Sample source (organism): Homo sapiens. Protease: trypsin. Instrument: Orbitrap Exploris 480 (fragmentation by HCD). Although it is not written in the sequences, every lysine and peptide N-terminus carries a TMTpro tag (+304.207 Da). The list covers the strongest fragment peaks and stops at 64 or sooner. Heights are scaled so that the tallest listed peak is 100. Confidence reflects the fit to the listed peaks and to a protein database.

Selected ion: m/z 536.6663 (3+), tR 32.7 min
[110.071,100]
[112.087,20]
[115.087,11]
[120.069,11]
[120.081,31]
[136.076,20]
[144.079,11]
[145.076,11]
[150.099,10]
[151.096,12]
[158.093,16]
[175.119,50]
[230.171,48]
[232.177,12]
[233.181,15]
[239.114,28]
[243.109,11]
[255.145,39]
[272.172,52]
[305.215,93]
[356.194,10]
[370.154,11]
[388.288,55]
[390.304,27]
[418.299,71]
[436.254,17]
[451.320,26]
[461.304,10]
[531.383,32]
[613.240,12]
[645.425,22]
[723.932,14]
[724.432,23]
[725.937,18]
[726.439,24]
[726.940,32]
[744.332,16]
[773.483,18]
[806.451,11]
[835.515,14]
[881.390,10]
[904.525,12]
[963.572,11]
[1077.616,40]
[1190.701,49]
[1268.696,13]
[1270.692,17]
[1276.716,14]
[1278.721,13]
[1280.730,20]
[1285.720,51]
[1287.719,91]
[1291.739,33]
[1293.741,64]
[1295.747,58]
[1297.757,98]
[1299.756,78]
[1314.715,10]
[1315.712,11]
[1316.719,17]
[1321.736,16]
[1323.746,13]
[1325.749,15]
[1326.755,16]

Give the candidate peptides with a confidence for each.
IINQMKPR (99%)

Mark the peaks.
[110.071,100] unassigned
[112.087,20] imm(R-NH3)
[115.087,11] unassigned
[120.069,11] unassigned
[120.081,31] unassigned
[136.076,20] unassigned
[144.079,11] unassigned
[145.076,11] unassigned
[150.099,10] unassigned
[151.096,12] unassigned
[158.093,16] y1-NH3
[175.119,50] y1
[230.171,48] unassigned
[232.177,12] unassigned
[233.181,15] unassigned
[239.114,28] unassigned
[243.109,11] unassigned
[255.145,39] y2-NH3
[272.172,52] y2
[305.215,93] intact tag
[356.194,10] internal-INQ
[370.154,11] unassigned
[388.288,55] unassigned
[390.304,27] a1
[418.299,71] b1
[436.254,17] unassigned
[451.320,26] unassigned
[461.304,10] unassigned
[531.383,32] b2
[613.240,12] unassigned
[645.425,22] b3
[723.932,14] unassigned
[724.432,23] unassigned
[725.937,18] unassigned
[726.439,24] unassigned
[726.940,32] unassigned
[744.332,16] unassigned
[773.483,18] b4
[806.451,11] internal-NQMK
[835.515,14] y4
[881.390,10] unassigned
[904.525,12] b5
[963.572,11] y5
[1077.616,40] y6
[1190.701,49] y7
[1268.696,13] unassigned
[1270.692,17] unassigned
[1276.716,14] unassigned
[1278.721,13] unassigned
[1280.730,20] unassigned
[1285.720,51] unassigned
[1287.719,91] unassigned
[1291.739,33] unassigned
[1293.741,64] unassigned
[1295.747,58] unassigned
[1297.757,98] unassigned
[1299.756,78] unassigned
[1314.715,10] unassigned
[1315.712,11] unassigned
[1316.719,17] unassigned
[1321.736,16] unassigned
[1323.746,13] unassigned
[1325.749,15] unassigned
[1326.755,16] unassigned

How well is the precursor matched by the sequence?
Against the calculated m/z of 536.6685, the error is -4.2 ppm.

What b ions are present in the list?
b1, b2, b3, b4 and b5.